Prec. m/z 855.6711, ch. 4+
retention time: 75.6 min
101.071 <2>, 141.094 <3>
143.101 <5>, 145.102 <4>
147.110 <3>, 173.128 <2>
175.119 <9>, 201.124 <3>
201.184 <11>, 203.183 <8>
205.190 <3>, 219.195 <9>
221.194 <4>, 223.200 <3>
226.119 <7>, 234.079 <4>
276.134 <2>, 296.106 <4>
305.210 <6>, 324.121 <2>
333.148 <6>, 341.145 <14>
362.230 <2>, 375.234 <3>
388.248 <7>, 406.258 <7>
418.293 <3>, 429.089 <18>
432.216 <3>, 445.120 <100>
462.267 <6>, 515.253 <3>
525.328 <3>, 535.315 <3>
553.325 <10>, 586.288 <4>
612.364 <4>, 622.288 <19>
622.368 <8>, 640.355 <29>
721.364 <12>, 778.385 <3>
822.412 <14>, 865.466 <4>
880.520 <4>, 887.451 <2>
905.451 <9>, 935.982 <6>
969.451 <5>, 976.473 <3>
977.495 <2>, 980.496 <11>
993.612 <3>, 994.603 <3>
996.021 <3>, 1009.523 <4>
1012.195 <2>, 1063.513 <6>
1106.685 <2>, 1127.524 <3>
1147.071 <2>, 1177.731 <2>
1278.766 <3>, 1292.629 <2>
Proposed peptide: [+304.2054]-TFSPQDLDDDK[+304.2054]FFQSAM[+15.9949]TVC[+57.0215]SSLR
Estimated confidence: 99%
Share of listed intensity explained: 43%
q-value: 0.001
Neutral mass: 3418.655 Da
Peak assignments:
101.071 immonium Q
175.119 y(1)
305.210 cleaved tag
341.145 PQD internal
375.234 y(3)
406.258 b(1)
462.267 y(4)
525.328 a(2)
535.315 b(2)-H2O
553.325 b(2)
612.364 a(3)
622.288 y(5)
640.355 b(3)
721.364 y(6)
778.385 DDDK[+304.2054] internal
822.412 y(7)
865.466 b(5)
905.451 y(8)-CH4SO
935.982 b(11)(2+)
969.451 y(8)
976.473 y(9)-CH4SO
980.496 b(6)
1009.523 b(12)(2+)
1063.513 y(10)-CH4SO
1127.524 y(10)
1147.071 b(14)(2+)

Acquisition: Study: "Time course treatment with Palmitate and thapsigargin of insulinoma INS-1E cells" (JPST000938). The sample derives from Rattus rattus. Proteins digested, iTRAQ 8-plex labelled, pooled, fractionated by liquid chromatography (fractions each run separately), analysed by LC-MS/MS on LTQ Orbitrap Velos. Sample conditions: material: INS-1E insulinoma cells; strain: INS-1E. Peptides were produced with trypsin as the protease. The fragmentation method was HCD, and the measurements were made on LTQ Orbitrap Velos.